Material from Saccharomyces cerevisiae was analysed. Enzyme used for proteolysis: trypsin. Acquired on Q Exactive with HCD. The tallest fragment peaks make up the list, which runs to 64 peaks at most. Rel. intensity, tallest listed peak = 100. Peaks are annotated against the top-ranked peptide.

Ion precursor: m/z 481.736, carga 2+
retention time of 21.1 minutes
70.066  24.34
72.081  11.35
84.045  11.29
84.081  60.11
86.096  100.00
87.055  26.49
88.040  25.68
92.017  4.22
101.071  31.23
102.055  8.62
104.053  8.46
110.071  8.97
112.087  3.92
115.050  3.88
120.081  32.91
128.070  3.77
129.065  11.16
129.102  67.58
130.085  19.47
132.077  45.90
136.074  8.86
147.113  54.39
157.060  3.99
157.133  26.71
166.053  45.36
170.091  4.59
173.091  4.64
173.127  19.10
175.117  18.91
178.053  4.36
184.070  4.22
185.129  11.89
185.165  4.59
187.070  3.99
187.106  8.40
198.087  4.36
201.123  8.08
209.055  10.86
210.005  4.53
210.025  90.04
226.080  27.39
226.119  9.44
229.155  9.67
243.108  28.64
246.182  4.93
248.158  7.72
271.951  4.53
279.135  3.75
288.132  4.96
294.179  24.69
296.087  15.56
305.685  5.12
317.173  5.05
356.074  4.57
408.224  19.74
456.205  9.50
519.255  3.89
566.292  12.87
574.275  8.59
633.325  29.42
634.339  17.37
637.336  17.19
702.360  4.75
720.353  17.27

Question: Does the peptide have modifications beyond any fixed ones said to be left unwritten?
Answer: No modification to report.

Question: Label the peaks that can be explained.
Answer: 147.113 = y1+ +K; 294.179 = y2+ +F; 408.224 = y3+ +N; 633.325 = y5+ +PQ; 317.173 = y5++; 243.108 = b2+ +NQ; 129.102 = y1-H2O+; 130.085 = y1-NH3+; 519.255 = y4-NH3+; 702.360 = y6-H2O+; 226.080 = b2-NH3+; 87.055 = a1+; 70.066 = imm P; 84.045 = imm Q-NH3; 84.081 = imm K-NH3; 101.071 = imm Q; 120.081 = imm F

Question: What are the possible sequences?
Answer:
1. NQSPQNFK | 99%

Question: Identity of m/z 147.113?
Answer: Peak m/z 147.113 -> y1+: the last residue (K), charge 1+.